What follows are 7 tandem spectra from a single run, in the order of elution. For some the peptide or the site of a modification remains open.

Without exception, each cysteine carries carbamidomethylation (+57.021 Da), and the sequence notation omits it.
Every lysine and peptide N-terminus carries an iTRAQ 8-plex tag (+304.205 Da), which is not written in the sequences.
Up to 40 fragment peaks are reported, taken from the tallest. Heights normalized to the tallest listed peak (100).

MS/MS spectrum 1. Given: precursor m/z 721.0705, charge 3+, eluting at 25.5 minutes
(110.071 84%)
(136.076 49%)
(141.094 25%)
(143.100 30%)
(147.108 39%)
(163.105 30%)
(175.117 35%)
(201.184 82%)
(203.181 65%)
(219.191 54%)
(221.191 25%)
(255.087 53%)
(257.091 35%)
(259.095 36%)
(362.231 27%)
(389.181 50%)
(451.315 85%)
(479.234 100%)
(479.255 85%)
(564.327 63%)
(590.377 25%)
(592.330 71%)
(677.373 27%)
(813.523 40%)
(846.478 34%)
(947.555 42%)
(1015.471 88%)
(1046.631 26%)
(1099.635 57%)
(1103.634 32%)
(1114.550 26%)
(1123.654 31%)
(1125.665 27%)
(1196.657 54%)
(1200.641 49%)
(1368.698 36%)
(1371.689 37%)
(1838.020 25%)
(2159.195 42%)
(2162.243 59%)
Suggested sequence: unidentified

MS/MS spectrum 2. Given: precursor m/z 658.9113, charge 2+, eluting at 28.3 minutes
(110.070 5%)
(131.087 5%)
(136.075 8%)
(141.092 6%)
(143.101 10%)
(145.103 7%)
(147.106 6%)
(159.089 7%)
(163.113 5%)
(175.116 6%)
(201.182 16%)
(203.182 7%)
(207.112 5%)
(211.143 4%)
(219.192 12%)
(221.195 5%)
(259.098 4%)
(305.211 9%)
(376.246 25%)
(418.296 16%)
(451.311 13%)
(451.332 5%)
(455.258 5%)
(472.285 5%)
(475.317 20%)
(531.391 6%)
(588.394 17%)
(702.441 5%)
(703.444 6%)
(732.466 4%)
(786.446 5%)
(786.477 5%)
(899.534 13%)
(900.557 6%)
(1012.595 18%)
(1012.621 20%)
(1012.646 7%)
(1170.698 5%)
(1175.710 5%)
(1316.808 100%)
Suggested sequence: LLSNIPISR
Posterior probability: 0.75
Alternatives: none close
Peak annotations:
y(1) 175.116
cleaved tag 305.211
b(1) 418.296
y(4)-NH3 455.258
y(4) 472.285
b(2) 531.391
b(4) 732.466
y(7) 786.446
y(8) 899.534

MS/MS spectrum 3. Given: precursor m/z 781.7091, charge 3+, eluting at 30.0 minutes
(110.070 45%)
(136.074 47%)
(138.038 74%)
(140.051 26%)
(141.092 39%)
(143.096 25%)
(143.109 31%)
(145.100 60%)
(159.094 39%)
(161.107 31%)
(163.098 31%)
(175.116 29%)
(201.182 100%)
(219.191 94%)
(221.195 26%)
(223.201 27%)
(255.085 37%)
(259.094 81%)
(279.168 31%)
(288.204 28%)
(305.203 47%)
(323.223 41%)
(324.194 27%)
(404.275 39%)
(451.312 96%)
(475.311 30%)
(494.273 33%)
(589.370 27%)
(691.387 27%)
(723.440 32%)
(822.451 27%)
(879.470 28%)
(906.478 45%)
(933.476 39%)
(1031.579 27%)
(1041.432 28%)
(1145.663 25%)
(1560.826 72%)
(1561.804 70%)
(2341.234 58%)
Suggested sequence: not identified

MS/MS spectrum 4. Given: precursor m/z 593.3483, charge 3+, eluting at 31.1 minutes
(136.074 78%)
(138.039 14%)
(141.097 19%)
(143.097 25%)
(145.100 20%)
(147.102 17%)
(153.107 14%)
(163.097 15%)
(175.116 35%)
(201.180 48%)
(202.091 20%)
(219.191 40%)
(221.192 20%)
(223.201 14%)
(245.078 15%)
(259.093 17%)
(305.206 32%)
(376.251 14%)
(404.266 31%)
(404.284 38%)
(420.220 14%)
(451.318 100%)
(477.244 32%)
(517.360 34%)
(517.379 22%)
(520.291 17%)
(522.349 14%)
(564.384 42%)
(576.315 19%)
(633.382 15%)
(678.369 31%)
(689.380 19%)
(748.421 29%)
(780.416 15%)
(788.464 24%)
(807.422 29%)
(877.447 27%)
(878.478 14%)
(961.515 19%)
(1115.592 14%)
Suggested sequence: VVWTISSLIAASAR
Posterior probability: 0.25
Alternatives: DFLPRGSGIVTRR 0.15
Peak annotations (best match):
y(1) 175.116
b(1) 404.284
y(8) 788.464

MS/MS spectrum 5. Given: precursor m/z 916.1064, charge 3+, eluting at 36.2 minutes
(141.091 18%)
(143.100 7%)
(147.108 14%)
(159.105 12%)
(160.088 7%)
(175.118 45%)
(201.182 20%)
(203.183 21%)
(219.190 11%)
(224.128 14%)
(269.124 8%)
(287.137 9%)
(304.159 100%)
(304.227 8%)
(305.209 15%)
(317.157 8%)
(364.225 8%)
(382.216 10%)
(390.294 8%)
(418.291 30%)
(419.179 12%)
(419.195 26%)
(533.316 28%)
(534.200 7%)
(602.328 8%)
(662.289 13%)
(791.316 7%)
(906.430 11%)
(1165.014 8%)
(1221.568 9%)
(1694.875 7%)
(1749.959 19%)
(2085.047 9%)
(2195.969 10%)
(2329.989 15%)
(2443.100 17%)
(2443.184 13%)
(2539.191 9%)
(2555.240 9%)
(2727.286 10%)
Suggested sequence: no confident match

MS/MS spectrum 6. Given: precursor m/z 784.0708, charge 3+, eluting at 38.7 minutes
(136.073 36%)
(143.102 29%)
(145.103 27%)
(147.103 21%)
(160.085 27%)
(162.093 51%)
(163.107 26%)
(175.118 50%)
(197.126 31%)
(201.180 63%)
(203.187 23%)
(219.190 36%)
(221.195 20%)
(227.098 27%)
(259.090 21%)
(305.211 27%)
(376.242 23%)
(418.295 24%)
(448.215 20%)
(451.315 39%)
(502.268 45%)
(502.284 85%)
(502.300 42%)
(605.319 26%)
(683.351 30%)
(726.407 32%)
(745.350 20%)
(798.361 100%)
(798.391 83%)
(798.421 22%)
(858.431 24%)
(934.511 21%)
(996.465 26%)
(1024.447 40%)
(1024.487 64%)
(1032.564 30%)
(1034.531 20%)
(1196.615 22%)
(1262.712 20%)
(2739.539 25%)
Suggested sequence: unknown

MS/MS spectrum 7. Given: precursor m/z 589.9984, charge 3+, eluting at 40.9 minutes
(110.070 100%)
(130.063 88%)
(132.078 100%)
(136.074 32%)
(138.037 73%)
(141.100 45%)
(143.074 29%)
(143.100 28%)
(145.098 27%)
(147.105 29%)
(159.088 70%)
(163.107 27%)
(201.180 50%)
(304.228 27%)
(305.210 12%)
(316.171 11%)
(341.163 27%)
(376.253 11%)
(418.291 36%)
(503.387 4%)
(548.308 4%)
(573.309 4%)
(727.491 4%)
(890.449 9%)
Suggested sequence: none found

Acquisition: Sample species: Arachis hypogaea. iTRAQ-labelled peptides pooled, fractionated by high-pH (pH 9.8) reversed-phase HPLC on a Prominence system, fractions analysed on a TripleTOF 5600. Sample conditions: run type: fraction series; material: shell; extract: high-pH reversed-phase peptide fraction; itraq channels: mixed treatment conditions. Digestion: trypsin. Tandem mass spectra were obtained on TripleTOF 5600.